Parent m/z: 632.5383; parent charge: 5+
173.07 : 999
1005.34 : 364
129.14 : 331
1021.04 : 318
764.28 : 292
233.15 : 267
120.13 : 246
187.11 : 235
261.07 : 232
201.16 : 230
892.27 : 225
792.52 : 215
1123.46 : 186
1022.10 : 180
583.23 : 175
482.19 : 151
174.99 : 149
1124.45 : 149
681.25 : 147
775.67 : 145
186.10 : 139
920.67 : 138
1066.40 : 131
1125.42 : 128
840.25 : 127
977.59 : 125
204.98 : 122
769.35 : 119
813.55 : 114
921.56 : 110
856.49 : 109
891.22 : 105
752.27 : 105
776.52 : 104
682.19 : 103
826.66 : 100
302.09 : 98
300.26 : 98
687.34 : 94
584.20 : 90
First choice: SIFGEDALANVSIEKPIHLGPEASVTGHIR as its M+1 isotope
Reliability: 0.85
Modifications: none | Molecular formula: C140H225N39O44 | Theoretical neutral mass: 3156.6568 Da | Share of listed intensity explained: 51% | Bond coverage: 15 of 29 | From protein: Coatomer subunit beta (copb1.S, Q498K6) | Position in protein: 899-928 | Order taken from the database: S1-I2, F3-A7, A9-V11, I13-E14, P16-I17, H18-L19, P21-E22, S24-V25, G27-I29
Fragment matches: 174.99 [y1] | 482.19 [y4] | 583.23 [y5] | 769.35 [y7] | 840.25 [y8] | 1066.40 [y10] | 1123.46 [y11] | 687.34 [y13^2+] | 792.52 [y15^2+] | 856.49 [y16^2+] | 977.59 [y18^2+] | 1021.04 [y19^2+] | 681.25 [y19^3+] | 775.67 [y22^3+] | 813.55 [y23^3+] | 201.16 [b2] | 173.07 [a2] | 752.27 [y7-17 or y21^3+] | 1124.45 [y11 isotope]

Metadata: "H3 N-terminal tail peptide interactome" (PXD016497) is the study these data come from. Species of origin: Xenopus laevis. The sample: material: egg extract; extract: biotinylated H3.3 N-terminal tail peptide pull-down, streptavidin beads. The digesting enzyme was trypsin. Run on Orbitrap Fusion, fragmented with HCD. The fragment scans are low resolution (about ±0.5 m/z).